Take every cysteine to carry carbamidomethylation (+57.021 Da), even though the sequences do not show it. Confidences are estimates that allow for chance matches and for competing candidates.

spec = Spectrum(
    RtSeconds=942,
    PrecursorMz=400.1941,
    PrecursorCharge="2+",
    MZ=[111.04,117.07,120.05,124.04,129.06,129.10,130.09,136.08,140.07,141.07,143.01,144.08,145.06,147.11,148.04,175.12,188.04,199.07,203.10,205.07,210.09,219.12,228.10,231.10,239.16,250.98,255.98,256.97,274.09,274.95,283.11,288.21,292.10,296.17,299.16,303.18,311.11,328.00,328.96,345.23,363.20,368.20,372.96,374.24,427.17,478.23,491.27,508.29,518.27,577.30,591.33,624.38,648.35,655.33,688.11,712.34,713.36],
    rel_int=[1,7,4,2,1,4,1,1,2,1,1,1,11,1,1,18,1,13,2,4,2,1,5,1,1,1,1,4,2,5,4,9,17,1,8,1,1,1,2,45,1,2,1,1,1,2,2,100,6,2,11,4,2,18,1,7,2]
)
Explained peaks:
175.12,y1 +R
288.21,y2 +I
345.23,y3 +G
508.29,y4 +Y
655.33,y5 +M[Oxidation]
712.34,y6 +G
145.06,b2 +SG
292.10,b3 +M[Oxidation]
491.27,y4-NH3
591.33,y5-CH4SO
648.35,y6-CH4SO
228.10,b3-CH4SO
274.09,b3-H2O
117.07,a2
368.20,prec-CH4SO++
205.07,GM[Oxidation] internal
283.11,M[Oxidation]Y-CO internal
311.11,M[Oxidation]Y internal
136.08,imm. Y
Peptide matches:
1. SGM[Oxidation]YGIR (99%)
Elemental formula: C33H54N10O11S
Calculated monoisotopic mass: 798.3694 Da
Mass error: +5.3 ppm
Bond coverage: 6 of 6
Protein match: Protein CEBPZOS (CEBPZOS, A8MTT3)
Position in protein: 62-68
Observed mass: 798.374 Da
Order not fixed by the main ion series: none

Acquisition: The analysed material came from Homo sapiens. The proteins were cleaved with trypsin. The experiment used HCD for fragmentation.